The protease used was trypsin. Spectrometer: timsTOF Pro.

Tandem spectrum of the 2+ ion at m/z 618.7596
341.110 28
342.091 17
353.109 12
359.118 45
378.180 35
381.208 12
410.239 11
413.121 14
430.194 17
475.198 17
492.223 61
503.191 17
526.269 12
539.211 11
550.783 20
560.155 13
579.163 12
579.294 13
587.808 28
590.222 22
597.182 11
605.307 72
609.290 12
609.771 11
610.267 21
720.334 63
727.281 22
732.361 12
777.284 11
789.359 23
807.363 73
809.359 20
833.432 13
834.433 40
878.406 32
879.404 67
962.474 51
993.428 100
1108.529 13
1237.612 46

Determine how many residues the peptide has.
Its length is 11 residues.

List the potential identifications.
DQDASDINC[+57.0215]AK [very high, 99%]

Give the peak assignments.
378.18: y3, 492.22: y4, 605.31: y5, 720.33: y6, 807.36: y7, 878.41: y8, 993.43: y9, 359.12: b3, 475.20: y4-NH3, 789.36: y7-H2O, 341.11: b3-H2O, 342.09: b3-NH3, 430.19: int(SDIN), 503.19: int(DINC[+57.0215])

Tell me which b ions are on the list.
b3.

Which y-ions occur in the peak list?
y3, y4, y5, y6, y7, y8 and y9.

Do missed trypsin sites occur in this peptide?
The peptide contains none.